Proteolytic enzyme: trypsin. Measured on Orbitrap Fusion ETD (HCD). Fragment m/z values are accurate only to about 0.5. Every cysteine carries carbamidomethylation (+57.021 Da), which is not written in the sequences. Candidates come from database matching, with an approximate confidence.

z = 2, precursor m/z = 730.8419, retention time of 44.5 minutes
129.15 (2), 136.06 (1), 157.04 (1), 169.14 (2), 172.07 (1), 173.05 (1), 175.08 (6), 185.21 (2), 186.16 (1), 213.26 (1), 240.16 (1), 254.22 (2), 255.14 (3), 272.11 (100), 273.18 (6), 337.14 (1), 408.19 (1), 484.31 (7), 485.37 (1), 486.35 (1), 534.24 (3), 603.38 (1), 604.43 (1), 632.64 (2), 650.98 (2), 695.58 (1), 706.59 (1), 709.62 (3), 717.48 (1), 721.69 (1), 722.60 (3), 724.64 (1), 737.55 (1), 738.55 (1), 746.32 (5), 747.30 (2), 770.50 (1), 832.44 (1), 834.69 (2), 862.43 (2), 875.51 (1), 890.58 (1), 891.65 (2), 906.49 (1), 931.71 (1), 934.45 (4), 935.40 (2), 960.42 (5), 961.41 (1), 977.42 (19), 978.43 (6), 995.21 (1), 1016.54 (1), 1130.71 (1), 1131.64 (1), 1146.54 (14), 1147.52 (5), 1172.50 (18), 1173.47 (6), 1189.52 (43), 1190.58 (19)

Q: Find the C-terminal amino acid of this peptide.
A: The residue is arginine (R).

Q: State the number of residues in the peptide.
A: The peptide has 12 residues.

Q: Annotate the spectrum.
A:
- 175.08: y(1)
- 272.11: y(2)
- 484.31: y(4)
- 977.42: b(8)
- 1189.52: b(10)
- 255.14: y(2)-NH3
- 960.42: b(8)-NH3
- 1172.50: b(10)-NH3
- 129.15: a(1)
- 485.37: y(4) iso1
- 961.41: b(8)-NH3 iso1
- 978.43: b(8) iso1
- 1173.47: b(10)-NH3 iso1
- 1190.58: b(10) iso1

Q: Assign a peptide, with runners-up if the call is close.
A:
- [+43.0058]-LTADFRDDPDPR (85%)

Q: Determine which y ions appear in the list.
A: y1, y2 and y4.